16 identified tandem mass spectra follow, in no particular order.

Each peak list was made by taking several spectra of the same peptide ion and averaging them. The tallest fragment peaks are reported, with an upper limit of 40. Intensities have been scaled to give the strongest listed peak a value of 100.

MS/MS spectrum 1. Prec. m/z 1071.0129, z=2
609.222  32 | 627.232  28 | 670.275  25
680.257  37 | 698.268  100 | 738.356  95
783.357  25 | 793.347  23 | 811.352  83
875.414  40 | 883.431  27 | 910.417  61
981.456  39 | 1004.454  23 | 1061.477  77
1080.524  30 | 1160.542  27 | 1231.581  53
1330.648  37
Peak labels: 609.22 (b6-H2O); 627.23 (b6); 670.28 (a7); 680.26 (b7-H2O); 698.27 (b7); 738.36 (y6); 783.36 (a8); 793.35 (b8-H2O); 811.35 (b8); 875.41 (y7); 910.42 (b9); 981.46 (b10); 1004.45 (y8); 1061.48 (y9); 1080.52 (b11); 1160.54 (y10); 1231.58 (y11); 1330.65 (y12)
Rank 1: N[Deamidated]GGFSYAIVAVGEHPYTETK
Reliability: 90%
Monoisotopic mass: 2140.0113 Da

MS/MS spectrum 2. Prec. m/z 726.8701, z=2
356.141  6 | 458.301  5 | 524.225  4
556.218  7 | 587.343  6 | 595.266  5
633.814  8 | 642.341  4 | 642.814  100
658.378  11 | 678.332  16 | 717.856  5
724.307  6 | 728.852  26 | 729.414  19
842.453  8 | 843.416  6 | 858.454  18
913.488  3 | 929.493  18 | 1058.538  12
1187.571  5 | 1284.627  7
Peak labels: 356.14 (int. PEE); 458.30 (y4); 524.23 (b5); 556.22 (int. PEEAE); 587.34 (y5); 595.27 (b6); 633.81 (y12-H2O++); 642.81 (y12++); 658.38 (y6); 678.33 (y13++); 717.86 (p-H2O++); 724.31 (b7); 729.41 (y7); 858.45 (y8); 929.49 (y9); 1058.54 (y10); 1187.57 (y11); 1284.63 (y12)
Rank 1: PAPEEAEAAEALVR
Reliability: 99%
Monoisotopic mass: 1451.7256 Da

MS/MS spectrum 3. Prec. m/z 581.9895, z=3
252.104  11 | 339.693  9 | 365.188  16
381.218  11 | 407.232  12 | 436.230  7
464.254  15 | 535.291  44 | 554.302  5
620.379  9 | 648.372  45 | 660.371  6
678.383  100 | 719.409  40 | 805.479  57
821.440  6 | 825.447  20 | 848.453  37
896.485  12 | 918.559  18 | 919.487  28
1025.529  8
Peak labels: 252.10 (b2); 339.69 (y6++); 365.19 (b3); 381.22 (y3); 464.25 (b4); 535.29 (b5); 620.38 (a6); 648.37 (b6); 660.37 (y6-H2O); 678.38 (y6); 719.41 (b7); 825.45 (y7); 848.45 (b8); 896.49 (y8); 919.49 (b9); 1025.53 (y9)
Rank 1: NHLVALAEAFPSLHPK
Reliability: 99%
Monoisotopic mass: 1742.9468 Da

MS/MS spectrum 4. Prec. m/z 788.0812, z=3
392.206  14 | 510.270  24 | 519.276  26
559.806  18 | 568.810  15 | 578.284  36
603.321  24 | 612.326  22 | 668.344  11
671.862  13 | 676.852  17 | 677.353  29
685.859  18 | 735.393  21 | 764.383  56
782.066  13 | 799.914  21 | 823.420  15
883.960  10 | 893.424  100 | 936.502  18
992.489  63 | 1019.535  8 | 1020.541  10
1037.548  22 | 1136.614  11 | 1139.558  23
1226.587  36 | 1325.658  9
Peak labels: 392.21 (y4); 510.27 (b10-H2O++); 519.28 (b10++); 559.81 (b11-H2O++); 568.81 (b11++); 578.28 (y5); 603.32 (b12-H2O++); 612.33 (b12++); 676.85 (b13-H2O++); 677.35 (y6); 685.86 (b13++); 735.39 (b14++); 764.38 (y7); 782.07 (p-H2O+++); 799.91 (b15++); 823.42 (b8); 883.96 (b17-H2O++); 893.42 (y8); 936.50 (b9); 992.49 (y9); 1019.54 (b10-H2O); 1020.54 (b10-H2O isotope); 1037.55 (b10); 1136.61 (b11); 1139.56 (y10); 1226.59 (y11); 1325.66 (y12)
Rank 1: PKPDNTIGLTVSFVESVWSSAK
Reliability: 99%
Monoisotopic mass: 2361.2216 Da

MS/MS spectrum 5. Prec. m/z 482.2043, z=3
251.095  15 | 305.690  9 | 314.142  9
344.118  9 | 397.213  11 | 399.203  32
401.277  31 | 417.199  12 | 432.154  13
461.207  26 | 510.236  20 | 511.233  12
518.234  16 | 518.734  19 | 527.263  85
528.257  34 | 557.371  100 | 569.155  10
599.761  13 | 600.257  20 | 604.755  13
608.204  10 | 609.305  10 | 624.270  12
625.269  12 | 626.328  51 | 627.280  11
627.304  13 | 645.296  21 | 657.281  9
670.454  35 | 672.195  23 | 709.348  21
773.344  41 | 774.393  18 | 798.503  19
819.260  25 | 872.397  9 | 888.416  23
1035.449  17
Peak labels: 399.20 (y3); 510.24 (y4-NH3); 511.23 (y4-NH3 isotope); 518.23 (y8++); 518.73 (y8++ isotope); 527.26 (y4); 599.76 (y9++); 608.20 (b5-CH4SO); 609.31 (y5-NH3); 625.27 (y10-CH4SO++); 626.33 (y5); 657.28 (y10++); 672.20 (b5); 819.26 (b6); 888.42 (y7); 1035.45 (y8)
Rank 1: MDYM[Oxidation]DFVQSHR
Reliability: 99%
Monoisotopic mass: 1443.5911 Da

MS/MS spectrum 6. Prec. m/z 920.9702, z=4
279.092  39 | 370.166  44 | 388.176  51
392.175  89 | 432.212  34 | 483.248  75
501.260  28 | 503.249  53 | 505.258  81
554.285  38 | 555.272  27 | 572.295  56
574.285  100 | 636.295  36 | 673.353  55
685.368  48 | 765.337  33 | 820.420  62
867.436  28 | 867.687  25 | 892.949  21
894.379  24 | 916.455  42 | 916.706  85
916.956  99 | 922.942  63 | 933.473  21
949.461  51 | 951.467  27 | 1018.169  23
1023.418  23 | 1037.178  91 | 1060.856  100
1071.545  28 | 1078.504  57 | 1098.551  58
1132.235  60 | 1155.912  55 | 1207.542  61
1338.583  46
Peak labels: 370.17 (b4-H2O); 388.18 (b4); 483.25 (b5-H2O); 501.26 (b5); 554.29 (b6-H2O); 555.27 (b6-NH3); 572.30 (b6); 916.46 (p-H2O++++); 916.71 (p-NH3++++); 916.96 (p-NH3++++ isotope); 933.47 (y16++); 951.47 (y24+++); 1018.17 (y26+++); 1037.18 (y27+++); 1060.86 (y28+++); 1098.55 (y29+++); 1132.24 (y30+++); 1155.91 (y31+++)
Rank 1: NTATLAGSLFTLHC[Carbamidomethyl]SQIHIDLPTLSDEDKDVIR
Reliability: 90%
Monoisotopic mass: 3679.8516 Da

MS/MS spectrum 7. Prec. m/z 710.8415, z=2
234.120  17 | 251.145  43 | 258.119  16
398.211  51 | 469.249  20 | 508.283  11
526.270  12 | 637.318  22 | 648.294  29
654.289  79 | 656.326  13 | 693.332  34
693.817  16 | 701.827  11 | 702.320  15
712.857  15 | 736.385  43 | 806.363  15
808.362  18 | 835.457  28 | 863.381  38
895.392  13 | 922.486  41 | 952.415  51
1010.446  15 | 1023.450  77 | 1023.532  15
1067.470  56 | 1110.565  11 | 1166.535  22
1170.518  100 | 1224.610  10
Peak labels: 251.15 (b2); 398.21 (b3); 469.25 (b4); 526.27 (b5); 654.29 (y11++); 693.33 (y5); 701.83 (p-H2O++); 702.32 (p-NH3++); 808.36 (y6); 895.39 (y7); 952.42 (y8); 1023.45 (y9); 1170.52 (y10)
Rank 1: LHFAGSDAFWNR
Reliability: 99%
Monoisotopic mass: 1419.6684 Da

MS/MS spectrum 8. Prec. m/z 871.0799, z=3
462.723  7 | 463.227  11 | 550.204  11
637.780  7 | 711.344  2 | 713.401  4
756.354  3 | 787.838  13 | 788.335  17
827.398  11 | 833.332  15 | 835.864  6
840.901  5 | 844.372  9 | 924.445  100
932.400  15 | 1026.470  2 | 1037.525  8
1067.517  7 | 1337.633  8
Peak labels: 462.72 (y8++); 550.20 (b5); 827.40 (y7); 833.33 (b7); 924.45 (y8); 932.40 (b8); 1037.53 (y9); 1337.63 (y11)
Rank 1: PSYSDPWVDQVNWLPGDVFYAR
Reliability: 90%
Monoisotopic mass: 2610.2179 Da

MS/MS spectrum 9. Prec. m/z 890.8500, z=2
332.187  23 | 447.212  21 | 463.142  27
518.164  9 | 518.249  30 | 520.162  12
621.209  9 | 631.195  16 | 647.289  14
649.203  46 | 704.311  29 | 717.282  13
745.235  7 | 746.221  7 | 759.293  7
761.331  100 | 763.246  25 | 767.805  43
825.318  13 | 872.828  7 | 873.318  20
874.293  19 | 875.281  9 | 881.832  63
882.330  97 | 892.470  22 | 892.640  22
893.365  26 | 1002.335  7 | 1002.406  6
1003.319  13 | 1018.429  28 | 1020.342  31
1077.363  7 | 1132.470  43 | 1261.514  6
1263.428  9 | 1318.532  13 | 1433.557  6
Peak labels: 332.19 (y3); 447.21 (y4); 463.14 (b4); 518.25 (y5); 520.16 (b5); 621.21 (a6); 631.20 (b6-H2O); 647.29 (y6); 649.20 (b6); 704.31 (y7); 717.28 (y14++); 745.24 (b7-H2O); 746.22 (b7-NH3); 759.29 (y15-NH3++); 761.33 (y8); 763.25 (b7); 767.81 (y15++); 825.32 (y16++); 881.83 (p-H2O++); 882.33 (p-NH3++); 1002.34 (b9-H2O); 1003.32 (b9-NH3); 1018.43 (y10); 1020.34 (b9); 1077.36 (b10); 1132.47 (y11); 1261.51 (y12); 1263.43 (b12); 1318.53 (y13); 1433.56 (y14)
Rank 1: MDTDGENQEGGEADGQK
Reliability: 99%
Monoisotopic mass: 1779.6854 Da

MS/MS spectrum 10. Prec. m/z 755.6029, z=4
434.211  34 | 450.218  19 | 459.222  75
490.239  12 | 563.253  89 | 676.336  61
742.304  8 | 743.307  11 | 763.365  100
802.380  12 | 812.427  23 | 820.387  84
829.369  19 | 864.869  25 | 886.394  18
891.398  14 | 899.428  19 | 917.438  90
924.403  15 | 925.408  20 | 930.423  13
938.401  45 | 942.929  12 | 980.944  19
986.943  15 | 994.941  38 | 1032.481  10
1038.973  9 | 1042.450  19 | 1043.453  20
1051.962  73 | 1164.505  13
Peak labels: 434.21 (y3); 450.22 (y8-H2O++); 459.22 (y8++); 563.25 (y4); 676.34 (y5); 763.37 (y6); 802.38 (y7-H2O); 820.39 (y7); 864.87 (b14++); 899.43 (y8-H2O); 917.44 (y8); 938.40 (b15++); 942.93 (y16-H2O++); 994.94 (b16++); 1043.45 (b17-NH3++); 1051.96 (b17++)
Rank 1: MSLWYEHLGMLHDDFLNPGSLEC[Carbamidomethyl]VR
Reliability: 90%
Monoisotopic mass: 3018.3827 Da

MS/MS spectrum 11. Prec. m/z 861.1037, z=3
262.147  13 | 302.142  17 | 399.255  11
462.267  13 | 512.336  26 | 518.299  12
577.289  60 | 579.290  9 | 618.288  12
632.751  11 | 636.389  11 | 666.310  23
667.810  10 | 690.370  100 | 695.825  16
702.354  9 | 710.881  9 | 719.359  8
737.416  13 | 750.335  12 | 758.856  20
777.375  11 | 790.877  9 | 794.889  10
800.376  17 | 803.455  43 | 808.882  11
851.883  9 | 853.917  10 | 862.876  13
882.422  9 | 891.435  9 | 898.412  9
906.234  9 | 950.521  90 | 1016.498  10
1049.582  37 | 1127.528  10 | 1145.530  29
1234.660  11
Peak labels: 262.15 (y2); 399.26 (b4); 462.27 (y4); 512.34 (b5); 577.29 (y5); 690.37 (y6); 737.42 (b7-H2O); 803.46 (y7); 898.41 (b8-NH3); 950.52 (y8); 1016.50 (b9); 1049.58 (y9); 1127.53 (y19++); 1145.53 (b10); 1234.66 (y11)
Rank 1: LLTALNEC[Carbamidomethyl]TEW[Oxidation]GQVFILDSLSR
Reliability: 99%
Monoisotopic mass: 2580.2894 Da

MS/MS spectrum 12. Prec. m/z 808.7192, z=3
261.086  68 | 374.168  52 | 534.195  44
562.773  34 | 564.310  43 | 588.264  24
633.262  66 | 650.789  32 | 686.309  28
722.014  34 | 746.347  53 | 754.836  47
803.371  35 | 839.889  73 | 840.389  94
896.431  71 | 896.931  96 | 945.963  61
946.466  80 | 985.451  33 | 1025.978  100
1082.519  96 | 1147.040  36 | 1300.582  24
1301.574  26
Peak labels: 261.09 (b2); 374.17 (b3); 534.20 (b4); 562.77 (b10++); 633.26 (b5); 650.79 (y12++); 686.31 (y13++); 722.01 (y20+++); 746.35 (b6); 754.84 (y14++); 803.37 (b7); 839.89 (y16++); 840.39 (y16++ isotope); 896.43 (y17++); 896.93 (y17++ isotope); 945.96 (y18++); 946.47 (y18++ isotope); 985.45 (y9); 1025.98 (y19++); 1082.52 (y20++); 1147.04 (y21++); 1300.58 (y12); 1301.57 (y12 isotope)
Rank 1: MELC[Carbamidomethyl]VIGLHAPSMGGIDYMTTK
Reliability: 99%
Monoisotopic mass: 2423.1357 Da

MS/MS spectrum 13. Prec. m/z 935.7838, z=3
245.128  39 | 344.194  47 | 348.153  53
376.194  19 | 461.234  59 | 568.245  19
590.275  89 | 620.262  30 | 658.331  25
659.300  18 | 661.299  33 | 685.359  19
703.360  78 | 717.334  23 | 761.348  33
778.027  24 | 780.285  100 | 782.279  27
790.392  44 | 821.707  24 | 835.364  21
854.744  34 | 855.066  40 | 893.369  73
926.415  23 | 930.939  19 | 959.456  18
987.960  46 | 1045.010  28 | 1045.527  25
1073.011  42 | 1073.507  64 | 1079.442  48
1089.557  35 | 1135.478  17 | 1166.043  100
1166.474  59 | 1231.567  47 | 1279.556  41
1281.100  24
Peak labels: 245.13 (b2); 344.19 (b3); 568.25 (y9++); 661.30 (b6); 835.36 (y7); 930.94 (y16++); 987.96 (y17++); 1073.01 (y19++); 1073.51 (y19++ isotope); 1135.48 (y9); 1166.04 (y21++); 1231.57 (y22++); 1281.10 (y23++)
Rank 1: LMVMGEGLNLDEALALHYAVENC[Carbamidomethyl]SR
Reliability: 90%
Monoisotopic mass: 2804.3296 Da

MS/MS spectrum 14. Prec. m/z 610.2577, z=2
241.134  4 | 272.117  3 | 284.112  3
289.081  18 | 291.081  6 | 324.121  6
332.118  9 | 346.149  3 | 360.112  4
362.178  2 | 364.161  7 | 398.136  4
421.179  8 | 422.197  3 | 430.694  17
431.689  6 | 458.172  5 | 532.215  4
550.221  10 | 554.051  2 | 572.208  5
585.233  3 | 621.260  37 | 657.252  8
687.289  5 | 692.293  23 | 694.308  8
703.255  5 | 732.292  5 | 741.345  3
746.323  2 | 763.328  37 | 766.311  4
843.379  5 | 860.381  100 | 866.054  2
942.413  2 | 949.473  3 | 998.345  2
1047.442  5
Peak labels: 272.12 (int. AAE); 289.08 (b2); 346.15 (y3-H2O); 364.16 (y3); 421.18 (y4); 430.69 (y9++); 532.22 (y5-H2O); 550.22 (y5); 621.26 (y6); 692.29 (y7); 763.33 (y8); 860.38 (y9)
Rank 1: [Acetyl]-MDAPAAAEGC[Carbamidomethyl]GK
Reliability: 99%
Monoisotopic mass: 1218.5009 Da

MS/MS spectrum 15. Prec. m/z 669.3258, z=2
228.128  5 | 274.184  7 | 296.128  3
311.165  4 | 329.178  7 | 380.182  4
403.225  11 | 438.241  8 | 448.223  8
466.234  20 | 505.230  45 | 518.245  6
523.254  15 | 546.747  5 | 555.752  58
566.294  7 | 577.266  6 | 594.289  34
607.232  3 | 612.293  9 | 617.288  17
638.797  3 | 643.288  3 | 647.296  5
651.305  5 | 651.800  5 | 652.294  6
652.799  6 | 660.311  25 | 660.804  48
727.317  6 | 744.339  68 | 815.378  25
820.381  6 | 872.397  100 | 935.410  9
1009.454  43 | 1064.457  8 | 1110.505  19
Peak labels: 228.13 (b2); 274.18 (y2); 296.13 (int. THG); 311.17 (b3-H2O); 329.18 (b3); 403.23 (y3); 438.24 (a4); 448.22 (b4-H2O); 466.23 (b4); 505.23 (y9++); 518.25 (y4); 523.25 (b5); 546.75 (y10-H2O++); 555.75 (y10++); 566.29 (a6); 577.27 (b6-NH3); 594.29 (b6); 612.29 (y11++); 647.30 (y5); 660.31 (p-H2O++); 660.80 (p-NH3++); 727.32 (y6-NH3); 744.34 (y6); 815.38 (y7); 820.38 (b8); 872.40 (y8); 935.41 (b9); 1009.45 (y9); 1064.46 (b10); 1110.51 (y10)
Rank 1: NLTHGAPEDEVR
Reliability: 99%
Monoisotopic mass: 1336.6371 Da

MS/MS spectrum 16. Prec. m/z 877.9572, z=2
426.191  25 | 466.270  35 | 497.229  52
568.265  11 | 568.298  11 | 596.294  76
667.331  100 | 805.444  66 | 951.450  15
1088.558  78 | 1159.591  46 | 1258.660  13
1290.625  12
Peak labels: 426.19 (b5); 466.27 (y4); 497.23 (b6); 568.30 (a7); 596.29 (b7); 667.33 (b8); 805.44 (y7); 1088.56 (y10); 1159.59 (y11); 1258.66 (y12)
Rank 1: PEAGAAVAPADPELPPPR
Reliability: 90%
Monoisotopic mass: 1753.8999 Da

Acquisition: Sampled organism(s): Zea mays. These are CID spectra.